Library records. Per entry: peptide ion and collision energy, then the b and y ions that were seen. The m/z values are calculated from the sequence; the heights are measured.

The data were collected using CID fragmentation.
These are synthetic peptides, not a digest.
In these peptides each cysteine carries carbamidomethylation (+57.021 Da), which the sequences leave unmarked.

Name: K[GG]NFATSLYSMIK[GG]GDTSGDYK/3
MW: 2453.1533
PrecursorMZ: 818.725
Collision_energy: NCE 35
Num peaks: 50
310.1761 260 y(2)
338.6743 50 b(5)++
357.1881 60 b(2)
382.1903 10 b(6)++
393.1692 30 y(7)++
421.6800 20 y(8)++
425.2031 50 y(3)
438.7323 20 b(7)++
482.2245 90 y(4)
504.2565 90 b(3)
520.2640 60 b(8)++
542.7489 280 y(9)++
563.7800 50 b(9)++
569.2566 140 y(5)
575.2936 90 b(4)
599.2910 220 y(10)++
629.3002 50 b(10)++
664.8112 120 y(11)++
670.3043 240 y(6)
676.3413 140 b(5)
685.8423 80 b(11)++
708.3272 120 y(12)++
763.3734 120 b(6)
785.3312 200 y(7)
789.8589 230 y(13)++
806.9113 430 b(12)++
835.4219 40 b(13)++
842.3527 999 y(8)
846.4009 60 y(14)++
876.4574 180 b(7)
889.9169 90 y(15)++
892.9354 50 b(14)++
940.4407 180 y(16)++
943.4593 70 b(15)++
975.9593 150 y(17)++
986.9753 100 b(16)++
1015.4860 90 b(17)++
1039.5208 210 b(8)
1049.4935 400 y(18)++
1072.9995 180 b(18)++
1084.4906 430 y(9)
1106.5150 130 y(19)++
1126.5527 90 b(9)
1154.5311 110 b(19)++
1197.5746 200 y(10)
1257.5933 160 b(10)
1328.6151 50 y(11)
1370.6772 140 b(11)
1415.6471 50 y(12)
1578.7104 20 y(13)

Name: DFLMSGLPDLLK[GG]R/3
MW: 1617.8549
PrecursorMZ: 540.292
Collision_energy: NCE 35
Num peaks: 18
175.1190 20 y(1)
263.1026 150 b(2)
376.1867 100 b(3)
417.2568 20 y(2)
428.2560 190 y(6)++
484.7980 20 y(7)++
507.2272 30 b(4)
513.3087 90 y(8)++
530.3409 10 y(3)
556.8248 270 y(9)++
594.2592 20 b(5)
622.3450 679 y(10)++
678.8870 999 y(11)++
764.3647 20 b(7)
855.5047 90 y(6)
1025.6102 10 y(8)
1112.6422 20 y(9)
1243.6827 10 y(10)

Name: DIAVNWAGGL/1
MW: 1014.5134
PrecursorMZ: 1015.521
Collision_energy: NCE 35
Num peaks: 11
317.1819 20 y(4)
399.2238 50 b(4)
503.2613 200 y(5)
513.2667 60 b(5)
617.3042 539 y(6)
699.3461 559 b(6)
716.3726 230 y(7)
770.3832 999 b(7)
787.4097 230 y(8)
827.4046 250 b(8)
884.4261 679 b(9)

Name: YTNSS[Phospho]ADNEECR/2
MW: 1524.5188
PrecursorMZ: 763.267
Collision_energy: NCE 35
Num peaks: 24
265.1183 160 b(2)
335.1496 569 y(2)
379.1612 220 b(3)
447.1745 20 y(7)++
464.1922 739 y(3)
466.1932 180 b(4)
530.6737 20 y(8)++
574.1897 50 y(9)++
593.2348 470 y(4)
631.2112 579 y(10)++
633.1916 50 b(5)
681.7350 230 y(11)++
704.2287 130 b(6)
707.2777 859 y(5)
819.2557 350 b(7)
822.3047 999 y(6)
893.3418 629 y(7)
933.2986 110 b(8)
1060.3401 390 y(8)
1062.3412 120 b(9)
1147.3722 290 y(9)
1191.3838 130 b(10)
1261.4150 250 y(10)
1351.4144 40 b(11)

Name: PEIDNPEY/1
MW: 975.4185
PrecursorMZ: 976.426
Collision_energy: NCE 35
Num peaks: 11
311.1237 10 y(2)
340.1867 160 b(3)
408.1765 490 y(3)
455.2137 539 b(4)
522.2195 300 y(4)
569.2566 999 b(5)
637.2464 40 y(5)
666.3093 110 b(6)
750.3304 180 y(6)
795.3519 559 b(7)
879.3730 20 y(7)

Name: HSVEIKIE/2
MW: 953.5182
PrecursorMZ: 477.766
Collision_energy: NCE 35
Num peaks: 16
148.0604 67 y(1)
225.0982 359 b(2)
261.1445 449 y(2)
324.1666 56 b(3)
347.6978 67 b(6)++
389.2395 135 y(3)
404.2398 999 b(7)++
409.2369 11 y(7)++
453.2092 326 b(4)
502.3235 225 y(4)
566.2933 460 b(5)
631.3661 135 y(5)
694.3882 730 b(6)
730.4345 404 y(6)
807.4723 45 b(7)
817.4666 314 y(7)